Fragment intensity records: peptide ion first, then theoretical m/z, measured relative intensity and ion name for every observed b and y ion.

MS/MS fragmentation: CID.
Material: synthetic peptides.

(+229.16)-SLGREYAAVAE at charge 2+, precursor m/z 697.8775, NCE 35
460.240/28 [y5] 468.261/28 [b6++] 483.238/28 [y9++] 503.780/56 [b7++] 539.780/324 [y10++] 588.832/450 [b9++]
624.351/999 [b10++] 643.409/14 [b4] 752.346/56 [y7] 772.451/14 [b5] 935.515/14 [b6] 1077.589/56 [b8]
1078.553/56 [y10] 1176.657/42 [b9]

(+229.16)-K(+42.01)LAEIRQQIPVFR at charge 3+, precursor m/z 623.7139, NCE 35
259.658/10 [y4++] 322.187/10 [y2] 400.276/100 [b1] 491.816/60 [b6++] 513.360/80 [b2] 518.309/200 [y4]
522.309/20 [y8++] 555.845/20 [b7++] 578.851/999 [y9++] 584.397/130 [b3] 631.393/40 [y5] 643.372/10 [y10++]
676.417/230 [b9++] 678.891/50 [y11++] 713.440/719 [b4] 724.943/90 [b10++] 735.433/140 [y12++] 759.451/30 [y6]
774.477/280 [b11++] 826.524/70 [b5] 848.011/120 [b12++] 887.510/70 [y7] 982.625/20 [b6]

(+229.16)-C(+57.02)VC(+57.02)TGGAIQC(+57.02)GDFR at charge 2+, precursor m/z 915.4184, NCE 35
322.187/521 [y2] 390.201/255 [b1] 489.269/117 [b2] 494.236/21 [y4] 649.300/138 [b3] 654.266/74 [y5]
750.348/117 [b4] 782.325/85 [y6] 807.369/128 [b5] 864.391/181 [b6] 895.409/149 [y7] 935.428/266 [b7]
966.446/32 [y8] 1023.468/85 [y9] 1048.512/308 [b8] 1080.489/191 [y10] 1176.570/213 [b9] 1181.537/191 [y11]
1336.601/32 [b10] 1341.567/255 [y12] 1393.622/42 [b11] 1440.636/159 [y13] 1508.649/999 [b12] 1655.718/64 [b13]

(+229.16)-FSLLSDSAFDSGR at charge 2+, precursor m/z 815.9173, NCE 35
319.172/450 [y3] 377.239/130 [b1] 434.199/40 [y4] 464.271/180 [b2] 527.744/60 [y10++] 577.355/290 [b3]
581.268/30 [y5] 652.305/40 [y6] 690.439/290 [b4] 739.337/999 [y7] 777.471/110 [b5] 854.364/80 [y8]
892.498/869 [b6] 941.396/240 [y9] 979.530/90 [b7] 1050.567/130 [b8] 1054.480/230 [y10] 1167.564/90 [y11]
1197.635/90 [b9] 1254.596/240 [y12] 1312.662/509 [b10] 1399.694/20 [b11] 1456.716/40 [b12]